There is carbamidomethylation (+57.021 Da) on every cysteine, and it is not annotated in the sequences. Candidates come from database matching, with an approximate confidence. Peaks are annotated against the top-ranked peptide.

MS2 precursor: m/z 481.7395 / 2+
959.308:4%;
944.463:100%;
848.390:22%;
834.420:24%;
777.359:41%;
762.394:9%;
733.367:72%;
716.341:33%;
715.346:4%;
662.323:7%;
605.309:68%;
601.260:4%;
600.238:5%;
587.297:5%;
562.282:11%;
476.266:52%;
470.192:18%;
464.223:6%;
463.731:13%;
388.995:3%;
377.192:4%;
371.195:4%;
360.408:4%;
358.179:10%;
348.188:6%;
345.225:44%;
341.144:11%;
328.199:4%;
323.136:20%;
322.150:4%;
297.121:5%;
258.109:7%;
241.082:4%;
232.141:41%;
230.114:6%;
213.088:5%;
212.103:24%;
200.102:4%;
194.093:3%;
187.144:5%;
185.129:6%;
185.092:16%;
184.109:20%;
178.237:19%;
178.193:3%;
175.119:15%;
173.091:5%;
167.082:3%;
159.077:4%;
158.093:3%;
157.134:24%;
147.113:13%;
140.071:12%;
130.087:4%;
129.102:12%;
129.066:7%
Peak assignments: y1 175.119; y2 232.141; y3 345.225; y4 476.266; y5 605.309; y6 733.367; y7 834.420; b2 230.114; y1-NH3 158.093; y3-NH3 328.199; y5-H2O 587.297; y6-NH3 716.341; y6-H2O 2+ 358.179; b2-H2O 212.103; b2-NH3 213.088; b3-NH3 341.144; b4-NH3 470.192; int. QE 258.109
Putative IDs:
* QTQEMLGR (firm, 99%)
Modifications: none
Mass error: -0.7 ppm
Matched intensity: 50%
Bond coverage: 7 of 7
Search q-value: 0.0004
Observed mass: 961.464 Da

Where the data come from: The study's record names Spodoptera frugiperda and Trichoplusia ni. Experimental condition: strain: High Five; material: cells; extract: tryptic peptides, high pH reversed-phase prefractionated; method: MaxQuant Andromeda peak list, HCD FTMS. Proteolysis: trypsin. Charge deconvolution was applied to those fragments whose charge was readable.